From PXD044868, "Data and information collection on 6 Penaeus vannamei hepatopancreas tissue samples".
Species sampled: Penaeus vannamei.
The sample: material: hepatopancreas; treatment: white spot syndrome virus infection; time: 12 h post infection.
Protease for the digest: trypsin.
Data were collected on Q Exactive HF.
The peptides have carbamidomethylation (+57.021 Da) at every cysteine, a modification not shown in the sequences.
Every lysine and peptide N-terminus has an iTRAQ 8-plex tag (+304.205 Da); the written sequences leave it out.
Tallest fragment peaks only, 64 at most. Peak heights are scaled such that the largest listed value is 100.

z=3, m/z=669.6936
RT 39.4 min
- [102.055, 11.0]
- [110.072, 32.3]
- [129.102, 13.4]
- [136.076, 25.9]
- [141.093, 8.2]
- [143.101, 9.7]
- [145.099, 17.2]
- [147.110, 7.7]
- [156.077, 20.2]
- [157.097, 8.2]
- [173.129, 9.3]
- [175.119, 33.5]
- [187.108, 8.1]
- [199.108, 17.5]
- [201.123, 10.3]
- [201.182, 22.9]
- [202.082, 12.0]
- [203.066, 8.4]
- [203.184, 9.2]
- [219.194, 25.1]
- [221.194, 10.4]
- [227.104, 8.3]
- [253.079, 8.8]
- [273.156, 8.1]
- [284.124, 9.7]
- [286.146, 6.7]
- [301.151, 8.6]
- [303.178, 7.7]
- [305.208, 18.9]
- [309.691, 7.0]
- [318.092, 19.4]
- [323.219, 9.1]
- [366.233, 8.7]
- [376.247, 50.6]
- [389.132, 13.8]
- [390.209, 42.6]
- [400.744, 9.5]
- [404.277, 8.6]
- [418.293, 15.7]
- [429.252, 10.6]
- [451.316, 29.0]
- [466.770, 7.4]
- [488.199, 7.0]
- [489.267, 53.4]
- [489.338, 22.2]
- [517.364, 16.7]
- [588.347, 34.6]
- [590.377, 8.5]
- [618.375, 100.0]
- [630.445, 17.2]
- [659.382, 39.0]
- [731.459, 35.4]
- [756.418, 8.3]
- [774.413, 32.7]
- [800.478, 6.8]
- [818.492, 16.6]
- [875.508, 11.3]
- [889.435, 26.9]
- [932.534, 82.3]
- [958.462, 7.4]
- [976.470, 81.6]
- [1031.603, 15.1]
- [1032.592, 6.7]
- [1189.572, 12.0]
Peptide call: ALELSGGVSDDAVVSQR
Confidence: firm, 99%
PTMs: only the fixed ones
Mass error: +0.1 ppm
Cleavages seen: 15 of 16
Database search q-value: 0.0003
From protein: Laminin subunit alpha (C7M84_002668, A0A423TQC0)
Protein positions: 2304-2320
Identified fragments: y1+ 175.12; y2+ 303.18; y3+ 390.21; y5+ 588.35; y6+ 659.38; y7+ 774.41; y8+ 889.44; y9+ 976.47; y12+ 1189.57; b1+ 376.25; b2+ 489.34; b3+ 618.38; b4+ 731.46; b5+ 818.49; b6+ 875.51; b7+ 932.53; b8+ 1031.60; y9-H2O+ 958.46; b5-H2O+ 800.48; a3+ 590.38; int(GV-CO) 129.10; int(GV) 157.10; int(LS-CO) 173.13; int(VS) 187.11; int(LS) 201.12; int(SGG) 202.08; int(SD) 203.07; int(SGGV) 301.15; int(SDD) 318.09; int(SDDA) 389.13; Imm-E 102.06